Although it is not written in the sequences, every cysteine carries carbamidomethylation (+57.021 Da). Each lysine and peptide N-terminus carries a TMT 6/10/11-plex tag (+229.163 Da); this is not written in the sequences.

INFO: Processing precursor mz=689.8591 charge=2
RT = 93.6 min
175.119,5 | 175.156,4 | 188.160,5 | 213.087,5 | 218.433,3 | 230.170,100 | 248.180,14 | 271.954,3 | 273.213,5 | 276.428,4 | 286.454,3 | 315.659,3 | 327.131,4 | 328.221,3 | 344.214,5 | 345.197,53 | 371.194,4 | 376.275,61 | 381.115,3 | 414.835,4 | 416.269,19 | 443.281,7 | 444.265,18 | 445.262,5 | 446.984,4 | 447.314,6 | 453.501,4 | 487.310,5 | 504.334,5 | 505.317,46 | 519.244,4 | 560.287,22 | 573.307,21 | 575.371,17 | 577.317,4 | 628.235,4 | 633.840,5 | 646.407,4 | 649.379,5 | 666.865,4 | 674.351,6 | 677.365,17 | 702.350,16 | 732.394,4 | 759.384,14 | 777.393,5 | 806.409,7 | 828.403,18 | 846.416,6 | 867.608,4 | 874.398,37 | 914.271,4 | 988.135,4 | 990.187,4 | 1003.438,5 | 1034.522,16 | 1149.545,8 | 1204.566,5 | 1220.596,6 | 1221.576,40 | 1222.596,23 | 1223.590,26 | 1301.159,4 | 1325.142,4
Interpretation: DVEEGDEK
Confidence: high
Molecular formula: C52[13C]8H97N11[15N]2O23
Explained intensity: 54%
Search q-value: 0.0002
Observed mass: 1377.704 Da
Peaks accounted for: {"230.170": "cleaved tag", "345.197": "b1+", "376.275": "y1+", "416.269": "a2+", "444.265": "b2+", "487.310": "y2-H2O+", "505.317": "y2+", "573.307": "b3+", "674.351": "a4+", "677.365": "y4+", "702.350": "b4+", "806.409": "y5+", "874.398": "b6+", "1003.438": "b7+", "1034.522": "y7+"}

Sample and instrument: The origin of the sample is Homo sapiens. Sample conditions: material: lung tissue; clinical group: never-smoker lung adenocarcinoma without EGFR or ALK alteration; extract: tryptic peptides, high-pH reversed-phase fraction, global proteome; fraction: 21. For digestion, trypsin was used. Peptides were fragmented with HCD and the spectra were recorded on Q Exactive.